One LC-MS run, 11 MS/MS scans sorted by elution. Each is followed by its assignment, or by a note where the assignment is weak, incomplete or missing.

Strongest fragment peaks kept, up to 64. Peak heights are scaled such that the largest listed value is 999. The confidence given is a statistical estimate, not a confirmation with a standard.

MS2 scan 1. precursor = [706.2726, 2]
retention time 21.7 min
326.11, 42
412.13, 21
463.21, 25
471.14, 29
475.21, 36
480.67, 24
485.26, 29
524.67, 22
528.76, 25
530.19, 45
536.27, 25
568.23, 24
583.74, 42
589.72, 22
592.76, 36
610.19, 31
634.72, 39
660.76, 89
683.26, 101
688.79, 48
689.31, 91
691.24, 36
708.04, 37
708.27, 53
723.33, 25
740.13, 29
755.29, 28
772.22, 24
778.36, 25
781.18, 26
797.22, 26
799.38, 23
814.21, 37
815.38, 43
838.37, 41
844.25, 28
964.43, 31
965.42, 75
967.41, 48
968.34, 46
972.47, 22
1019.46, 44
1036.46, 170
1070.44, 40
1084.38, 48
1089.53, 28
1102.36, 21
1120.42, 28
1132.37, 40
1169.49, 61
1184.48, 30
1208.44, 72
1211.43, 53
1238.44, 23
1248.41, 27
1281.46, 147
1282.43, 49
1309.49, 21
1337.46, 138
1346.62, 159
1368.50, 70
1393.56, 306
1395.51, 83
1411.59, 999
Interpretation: ISNDNDNYLYK + an iron(III) ion in place of three protons (+52.911 Da) (site open), 40%
Measured neutral mass: 1410.531 Da
Peaks accounted for: y9 = 1211.43, b9 = 1102.36, b10-NH3 = 1248.41

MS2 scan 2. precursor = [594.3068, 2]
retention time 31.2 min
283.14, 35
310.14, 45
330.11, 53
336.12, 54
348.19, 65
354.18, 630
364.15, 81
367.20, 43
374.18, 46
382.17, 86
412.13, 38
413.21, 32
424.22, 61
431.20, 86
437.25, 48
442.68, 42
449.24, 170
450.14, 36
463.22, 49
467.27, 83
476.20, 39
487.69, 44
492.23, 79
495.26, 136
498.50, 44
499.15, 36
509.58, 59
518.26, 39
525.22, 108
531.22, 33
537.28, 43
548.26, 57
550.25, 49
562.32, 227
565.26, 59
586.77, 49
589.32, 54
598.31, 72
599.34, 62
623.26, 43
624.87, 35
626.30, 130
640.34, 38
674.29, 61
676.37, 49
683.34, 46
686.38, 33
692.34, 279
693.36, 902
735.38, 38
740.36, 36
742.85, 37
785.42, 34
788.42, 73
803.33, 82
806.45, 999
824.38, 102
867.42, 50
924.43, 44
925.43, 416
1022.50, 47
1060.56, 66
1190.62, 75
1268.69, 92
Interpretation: GAN[Ammonia-loss]GVIMITSNK, 35%
Measured neutral mass: 1186.599 Da
Peaks accounted for: y3 = 348.19, y4 = 449.24, y5 = 562.32, y6 = 693.36, y7 = 806.45, b5 = 382.17, b6 = 495.26, b7 = 626.30, y7-H2O = 788.42, a5 = 354.18, int(N[Ammonia-loss]GVI) = 367.20

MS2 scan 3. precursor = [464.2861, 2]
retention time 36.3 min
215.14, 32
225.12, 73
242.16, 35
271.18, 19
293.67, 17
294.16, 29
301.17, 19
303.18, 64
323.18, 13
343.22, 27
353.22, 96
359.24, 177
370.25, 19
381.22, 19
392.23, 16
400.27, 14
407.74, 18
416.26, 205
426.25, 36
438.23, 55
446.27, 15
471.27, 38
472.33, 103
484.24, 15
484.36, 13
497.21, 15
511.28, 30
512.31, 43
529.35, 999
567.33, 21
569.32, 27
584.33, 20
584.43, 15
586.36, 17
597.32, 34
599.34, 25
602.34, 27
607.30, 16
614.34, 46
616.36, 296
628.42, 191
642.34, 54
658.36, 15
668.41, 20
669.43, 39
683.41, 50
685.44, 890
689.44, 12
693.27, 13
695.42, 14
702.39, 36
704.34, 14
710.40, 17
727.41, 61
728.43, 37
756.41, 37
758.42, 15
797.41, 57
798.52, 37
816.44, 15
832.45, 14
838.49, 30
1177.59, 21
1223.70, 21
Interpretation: [Carbamidomethyl]-LIDLIQR, 40% / LID[Carbamidomethyl]LIQR, 5%
Same sequence; the site is what is uncertain.
Measured neutral mass: 926.558 Da
Peaks accounted for, taking the likeliest candidate: y2 = 303.18, y3 = 416.26, y4 = 529.35, b4 = 512.31, b3-H2O = 381.22

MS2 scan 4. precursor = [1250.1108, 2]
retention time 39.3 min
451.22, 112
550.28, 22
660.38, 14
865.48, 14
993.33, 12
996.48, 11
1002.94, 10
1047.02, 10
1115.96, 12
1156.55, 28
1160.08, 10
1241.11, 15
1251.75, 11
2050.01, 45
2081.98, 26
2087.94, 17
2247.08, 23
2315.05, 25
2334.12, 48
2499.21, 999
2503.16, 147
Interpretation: NTITKTDADGNVISTTTTDVPTSF, 60%
Measured neutral mass: 2498.207 Da
Peaks accounted for: y4 = 451.22, y5 = 550.28, y11 = 1156.55, b22 = 2247.08, b23 = 2334.12, p-H2O++ = 1241.11, p = 2499.21

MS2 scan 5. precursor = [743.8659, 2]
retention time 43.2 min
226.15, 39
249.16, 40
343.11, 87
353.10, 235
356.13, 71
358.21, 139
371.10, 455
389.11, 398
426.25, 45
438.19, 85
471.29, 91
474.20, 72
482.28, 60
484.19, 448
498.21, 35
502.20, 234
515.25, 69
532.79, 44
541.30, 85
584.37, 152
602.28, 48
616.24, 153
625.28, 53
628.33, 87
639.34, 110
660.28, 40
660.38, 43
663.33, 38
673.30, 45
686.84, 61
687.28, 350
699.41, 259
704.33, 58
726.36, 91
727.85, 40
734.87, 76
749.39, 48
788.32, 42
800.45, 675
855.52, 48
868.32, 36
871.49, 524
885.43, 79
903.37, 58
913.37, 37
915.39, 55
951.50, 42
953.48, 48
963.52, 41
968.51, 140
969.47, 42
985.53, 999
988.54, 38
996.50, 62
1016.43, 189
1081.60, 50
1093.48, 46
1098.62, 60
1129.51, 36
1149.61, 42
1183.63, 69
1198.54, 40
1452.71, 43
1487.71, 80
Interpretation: C[Pyro-carbamidomethyl]GSTLNATDLINPK, 70%
Measured neutral mass: 1485.717 Da
Peaks accounted for: y3 = 358.21, y4 = 471.29, y5 = 584.37, y6 = 699.41, y7 = 800.45, y8 = 871.49, y9 = 985.53, y10 = 1098.62, b4 = 389.11, b5 = 502.20, b6 = 616.24, b7 = 687.28, b8 = 788.32, b9 = 903.37, b10 = 1016.43, b11 = 1129.51, y9-NH3 = 968.51, y10-NH3 = 1081.60, y10-NH3++ = 541.30, b4-H2O = 371.10, b5-H2O = 484.19, p-H2O++ = 734.87

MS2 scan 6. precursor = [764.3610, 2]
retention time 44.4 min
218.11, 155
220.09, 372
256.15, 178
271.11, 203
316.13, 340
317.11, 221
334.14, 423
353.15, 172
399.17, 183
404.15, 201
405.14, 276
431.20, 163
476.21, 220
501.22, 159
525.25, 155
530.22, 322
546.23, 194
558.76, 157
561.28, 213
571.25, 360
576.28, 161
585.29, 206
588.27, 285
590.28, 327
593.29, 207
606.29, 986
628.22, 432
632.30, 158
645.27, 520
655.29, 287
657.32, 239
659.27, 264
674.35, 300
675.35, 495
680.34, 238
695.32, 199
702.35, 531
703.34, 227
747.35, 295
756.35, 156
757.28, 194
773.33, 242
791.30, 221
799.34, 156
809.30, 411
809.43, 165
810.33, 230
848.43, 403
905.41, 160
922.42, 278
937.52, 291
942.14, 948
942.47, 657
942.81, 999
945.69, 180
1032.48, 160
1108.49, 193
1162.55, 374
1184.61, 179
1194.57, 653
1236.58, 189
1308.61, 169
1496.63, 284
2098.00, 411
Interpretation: ASLGNYIFDNVNSN, 60%
Measured neutral mass: 1526.707 Da
Peaks accounted for: y2 = 220.09, y3 = 334.14, y8 = 922.42, b6 = 606.29, b11 = 1194.57, b12 = 1308.61, y3-H2O = 316.13, y3-NH3 = 317.11, y5-NH3 = 530.22, y8-NH3 = 905.41, b6-H2O = 588.27, b7-NH3 = 702.35, b8-H2O = 848.43, int(FDNV) = 476.21

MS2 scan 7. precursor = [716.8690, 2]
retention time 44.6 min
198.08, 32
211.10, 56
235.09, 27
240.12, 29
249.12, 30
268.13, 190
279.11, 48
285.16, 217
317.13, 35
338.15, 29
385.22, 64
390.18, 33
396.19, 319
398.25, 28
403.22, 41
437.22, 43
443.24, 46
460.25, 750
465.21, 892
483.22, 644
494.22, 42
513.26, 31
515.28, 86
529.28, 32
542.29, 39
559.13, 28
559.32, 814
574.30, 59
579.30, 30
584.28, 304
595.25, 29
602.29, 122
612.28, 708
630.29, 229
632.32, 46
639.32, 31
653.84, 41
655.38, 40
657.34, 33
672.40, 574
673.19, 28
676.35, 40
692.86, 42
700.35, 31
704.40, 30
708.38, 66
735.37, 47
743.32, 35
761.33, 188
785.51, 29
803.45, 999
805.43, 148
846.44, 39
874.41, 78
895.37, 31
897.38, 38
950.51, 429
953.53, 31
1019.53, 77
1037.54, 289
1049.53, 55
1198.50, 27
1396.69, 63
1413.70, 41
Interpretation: IN[Ammonia-loss]GQSFMIVGQQK, 60% / INGQ[Ammonia-loss]SFMIVGQQK, 10%
Same sequence; the site is what is uncertain.
Measured neutral mass: 1431.723 Da
Peaks accounted for, taking the likeliest candidate: y3 = 403.22, y4 = 460.25, y5 = 559.32, y6 = 672.40, y7 = 803.45, y8 = 950.51, y9 = 1037.54, b2 = 211.10, b3 = 268.13, b4 = 396.19, b5 = 483.22, b6 = 630.29, b7 = 761.33, b8 = 874.41, y5-NH3 = 542.29, y6-NH3 = 655.38, y9-H2O = 1019.53, y10-H2O++ = 574.30, b5-H2O = 465.21, b6-H2O = 612.28, b7-H2O = 743.32, a6 = 602.29, int(FM) = 279.11, int(VGQ) = 285.16

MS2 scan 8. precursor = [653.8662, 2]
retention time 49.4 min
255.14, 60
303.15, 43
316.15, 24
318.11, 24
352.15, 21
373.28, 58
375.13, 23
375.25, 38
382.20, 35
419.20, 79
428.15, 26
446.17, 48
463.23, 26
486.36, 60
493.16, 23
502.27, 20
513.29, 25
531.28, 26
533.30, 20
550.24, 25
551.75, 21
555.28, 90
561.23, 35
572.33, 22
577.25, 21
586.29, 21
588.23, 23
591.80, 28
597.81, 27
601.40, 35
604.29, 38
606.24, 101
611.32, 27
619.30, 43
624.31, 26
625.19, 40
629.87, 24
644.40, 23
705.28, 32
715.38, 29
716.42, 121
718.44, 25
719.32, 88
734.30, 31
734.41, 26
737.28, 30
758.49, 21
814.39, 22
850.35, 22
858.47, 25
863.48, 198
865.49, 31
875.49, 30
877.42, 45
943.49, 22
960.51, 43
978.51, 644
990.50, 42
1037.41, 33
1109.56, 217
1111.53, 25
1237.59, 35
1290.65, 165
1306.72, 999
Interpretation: Q[Ammonia-loss]GIHMLVDIVAK, 25%
Measured neutral mass: 1305.718 Da
Peaks accounted for: y6 = 644.40, y9++ = 513.29, b4 = 419.20, b5 = 550.24, b8 = 877.42, b9 = 990.50, p = 1306.72

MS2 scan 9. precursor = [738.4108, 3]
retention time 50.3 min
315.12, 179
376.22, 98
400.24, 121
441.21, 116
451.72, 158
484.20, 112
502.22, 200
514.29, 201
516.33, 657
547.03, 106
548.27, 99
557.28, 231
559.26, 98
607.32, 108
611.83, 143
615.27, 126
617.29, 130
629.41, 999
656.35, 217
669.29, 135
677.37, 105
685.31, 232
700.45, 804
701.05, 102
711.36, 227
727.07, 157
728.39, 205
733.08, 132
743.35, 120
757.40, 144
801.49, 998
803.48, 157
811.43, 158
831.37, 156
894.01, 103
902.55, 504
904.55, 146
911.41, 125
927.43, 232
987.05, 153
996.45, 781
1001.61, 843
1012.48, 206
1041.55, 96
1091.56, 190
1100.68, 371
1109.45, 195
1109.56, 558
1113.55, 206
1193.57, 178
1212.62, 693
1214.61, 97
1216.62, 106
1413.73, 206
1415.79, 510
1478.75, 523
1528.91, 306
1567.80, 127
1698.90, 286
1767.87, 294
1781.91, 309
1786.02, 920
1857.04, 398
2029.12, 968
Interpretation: LAGDAQELESVVVTTALGVK[Carbamidomethyl]R, 70%
Measured neutral mass: 2212.211 Da
Peaks accounted for: y4 = 516.33, y5 = 629.41, y6 = 700.45, y7 = 801.49, y8 = 902.55, y9 = 1001.61, y10 = 1100.68, y14 = 1528.91, y16 = 1786.02, y17 = 1857.04, y19 = 2029.12, b7 = 685.31, b9 = 927.43, b11 = 1113.55, b12 = 1212.62, y20-H2O++ = 1041.55, b10-H2O = 996.45, b16-NH3 = 1567.80

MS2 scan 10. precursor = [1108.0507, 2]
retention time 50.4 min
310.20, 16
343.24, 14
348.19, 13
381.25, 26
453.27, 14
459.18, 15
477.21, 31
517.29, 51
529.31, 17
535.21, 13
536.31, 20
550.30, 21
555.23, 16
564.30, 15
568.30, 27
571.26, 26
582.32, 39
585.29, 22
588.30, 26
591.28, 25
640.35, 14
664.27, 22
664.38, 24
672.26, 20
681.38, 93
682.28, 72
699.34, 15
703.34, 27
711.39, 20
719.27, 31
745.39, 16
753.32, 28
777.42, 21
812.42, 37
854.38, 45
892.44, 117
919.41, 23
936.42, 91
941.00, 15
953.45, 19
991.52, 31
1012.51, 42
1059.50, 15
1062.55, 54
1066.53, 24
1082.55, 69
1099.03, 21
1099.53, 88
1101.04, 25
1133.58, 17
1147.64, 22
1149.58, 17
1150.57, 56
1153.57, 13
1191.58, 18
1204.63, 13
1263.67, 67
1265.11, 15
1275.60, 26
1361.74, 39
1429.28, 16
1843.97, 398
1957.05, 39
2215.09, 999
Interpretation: FEYNQATVLSAVDGFTEPVK, 99%
Modified residues: none
Formula: C101H151N23O33
Protein's organism: Flavobacterium johnsoniae
Measured neutral mass: 2214.087 Da
Peaks accounted for: y3 = 343.24, y7 = 777.42, y8 = 892.44, y9 = 991.52, y10 = 1062.55, y11 = 1149.58, y13 = 1361.74, y13++ = 681.38, b5 = 682.28, b6 = 753.32, b7 = 854.38, b8 = 953.45, b9 = 1066.53, b10 = 1153.57, b5-H2O = 664.27, b8-NH3 = 936.42, p-H2O++ = 1099.03, p-NH3++ = 1099.53, int(YNQA) = 477.21

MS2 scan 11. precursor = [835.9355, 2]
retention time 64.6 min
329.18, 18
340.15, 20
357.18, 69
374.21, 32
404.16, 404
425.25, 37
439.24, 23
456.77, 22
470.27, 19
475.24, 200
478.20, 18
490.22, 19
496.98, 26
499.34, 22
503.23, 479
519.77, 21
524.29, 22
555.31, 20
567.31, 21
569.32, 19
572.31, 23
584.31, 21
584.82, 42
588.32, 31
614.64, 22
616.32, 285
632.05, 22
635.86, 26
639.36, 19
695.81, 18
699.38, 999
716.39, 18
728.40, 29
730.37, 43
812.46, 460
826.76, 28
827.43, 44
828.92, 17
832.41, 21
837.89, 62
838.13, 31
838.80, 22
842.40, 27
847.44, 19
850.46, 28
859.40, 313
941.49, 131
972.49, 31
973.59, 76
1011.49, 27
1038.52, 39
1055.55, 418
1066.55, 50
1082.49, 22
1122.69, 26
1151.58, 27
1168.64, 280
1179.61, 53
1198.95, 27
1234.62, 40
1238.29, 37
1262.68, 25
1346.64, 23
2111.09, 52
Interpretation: C[Pyro-carbamidomethyl]IFVINELPDLQAR, 70%
Measured neutral mass: 1669.856 Da
Peaks accounted for: y3 = 374.21, y6 = 699.38, y7 = 812.46, y9 = 1055.55, y10 = 1168.64, y10++ = 584.82, b3 = 404.16, b4 = 503.23, b5 = 616.32, b7 = 859.40, b8 = 972.49, y5-H2O = 584.31, y9-NH3 = 1038.52, a4 = 475.24, a5 = 588.32, int(INE) = 357.18

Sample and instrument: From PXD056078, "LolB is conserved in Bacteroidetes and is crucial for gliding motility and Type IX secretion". This one is from Flavobacterium johnsoniae. enzyme=trypsin. Measurements were performed with timsTOF Pro as the instrument.